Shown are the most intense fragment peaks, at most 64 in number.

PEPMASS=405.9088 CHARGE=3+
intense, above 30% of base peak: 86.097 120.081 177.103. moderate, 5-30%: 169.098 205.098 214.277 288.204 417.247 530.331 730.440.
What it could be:
* GFLPASLIELR [99%]
Modifications: none; Matched intensity: 93%; Bond coverage: 4 of 10; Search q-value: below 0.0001; Neutral mass: 1214.705 Da
Peak annotations: imm. L/I 86.10 | imm. F 120.08 | a2 177.10 | y3 417.25 | y2 288.20 | y4 530.33 | internal PA 169.10 | b2 205.10

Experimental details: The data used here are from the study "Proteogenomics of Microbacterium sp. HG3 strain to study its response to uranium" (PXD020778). Source organism: Microbacterium sp. The sample: strain: HG3. The peptides result from digestion with trypsin. Acquisition instrument: Q Exactive HF.